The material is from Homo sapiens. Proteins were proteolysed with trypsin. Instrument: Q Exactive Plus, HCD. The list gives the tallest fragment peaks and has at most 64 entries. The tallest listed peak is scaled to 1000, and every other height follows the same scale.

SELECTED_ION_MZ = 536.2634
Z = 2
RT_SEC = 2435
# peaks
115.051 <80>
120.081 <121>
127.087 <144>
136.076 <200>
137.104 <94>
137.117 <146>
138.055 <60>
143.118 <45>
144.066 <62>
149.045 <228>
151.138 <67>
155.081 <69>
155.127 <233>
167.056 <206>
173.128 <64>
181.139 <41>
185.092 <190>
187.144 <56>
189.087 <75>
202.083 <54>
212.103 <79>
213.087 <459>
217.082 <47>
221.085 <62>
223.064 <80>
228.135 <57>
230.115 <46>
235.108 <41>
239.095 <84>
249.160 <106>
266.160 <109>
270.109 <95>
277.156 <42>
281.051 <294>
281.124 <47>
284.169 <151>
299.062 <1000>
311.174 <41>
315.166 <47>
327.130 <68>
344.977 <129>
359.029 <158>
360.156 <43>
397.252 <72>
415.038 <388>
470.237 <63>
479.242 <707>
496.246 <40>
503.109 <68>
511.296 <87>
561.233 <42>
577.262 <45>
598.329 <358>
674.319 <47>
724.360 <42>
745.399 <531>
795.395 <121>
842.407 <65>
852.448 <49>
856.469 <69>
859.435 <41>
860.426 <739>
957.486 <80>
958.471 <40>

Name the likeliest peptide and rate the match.
GGPDFSNLEK(+8.01), probability 0.99

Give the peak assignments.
{"y7": 860.426, "y8 2+": 479.242, "y6": 745.399, "y5": 598.329, "y1": 155.127, "y2": 284.169, "y1-H2O": 137.117, "imm F": 120.081, "y2-H2O": 266.160, "int GPD": 270.109, "y4": 511.296, "b2": 115.051, "y8": 957.486, "b3": 212.103, "y3": 397.252, "b4": 327.130, "y7-H2O": 842.407, "y8-H2O 2+": 470.237, "int SNL": 315.166, "int PDFSNL": 674.319, "int PDF": 360.156, "b6": 561.233}

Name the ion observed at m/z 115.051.
The signal at m/z 115.051 is annotated b2: the first 2 residues (GG), charge 1+.

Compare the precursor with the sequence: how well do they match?
The calculated m/z is 536.2635, so the error is -0.1 ppm.